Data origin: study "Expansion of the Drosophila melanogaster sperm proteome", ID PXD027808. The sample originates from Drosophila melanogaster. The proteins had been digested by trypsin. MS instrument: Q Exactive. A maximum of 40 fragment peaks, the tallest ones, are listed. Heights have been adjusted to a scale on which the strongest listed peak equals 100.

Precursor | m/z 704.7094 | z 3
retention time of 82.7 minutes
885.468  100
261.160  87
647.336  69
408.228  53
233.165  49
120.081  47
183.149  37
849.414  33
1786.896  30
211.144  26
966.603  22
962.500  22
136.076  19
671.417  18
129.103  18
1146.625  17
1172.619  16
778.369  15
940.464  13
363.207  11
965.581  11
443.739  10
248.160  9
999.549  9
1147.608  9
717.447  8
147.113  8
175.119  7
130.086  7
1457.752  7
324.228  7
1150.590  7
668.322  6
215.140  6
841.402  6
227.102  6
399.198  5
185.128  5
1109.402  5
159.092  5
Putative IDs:
* GAAEGLDGLGVPIIAMPSTTNK (confidence 90%)
PTMs: none
Formula: C91H154N24O31S
Cleavages seen: 8 of 21
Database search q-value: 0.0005
Protein: GM14349p (anon-WO0153538.36, Q9VAC1)
Location: 383-404
Neutral mass: 2111.106 Da
Peak labels:
885.468  100 (unassigned)
261.160  87 (y2)
647.336  69 (y6)
408.228  53 (unassigned)
233.165  49 (unassigned)
120.081  47 (unassigned)
183.149  37 (unassigned)
849.414  33 (y8)
1786.896  30 (unassigned)
211.144  26 (unassigned)
966.603  22 (unassigned)
962.500  22 (y9)
136.076  19 (unassigned)
671.417  18 (unassigned)
129.103  18 (y1-H2O)
1146.625  17 (unassigned)
1172.619  16 (y11)
778.369  15 (y7)
940.464  13 (b11)
363.207  11 (unassigned)
965.581  11 (unassigned)
443.739  10 (unassigned)
248.160  9 (unassigned)
999.549  9 (unassigned)
1147.608  9 (unassigned)
717.447  8 (unassigned)
147.113  8 (y1)
175.119  7 (unassigned)
130.086  7 (y1-NH3)
1457.752  7 (unassigned)
324.228  7 (PII internal)
1150.590  7 (b13)
668.322  6 (unassigned)
215.140  6 (unassigned)
841.402  6 (b10)
227.102  6 (unassigned)
399.198  5 (unassigned)
185.128  5 (unassigned)
1109.402  5 (unassigned)
159.092  5 (unassigned)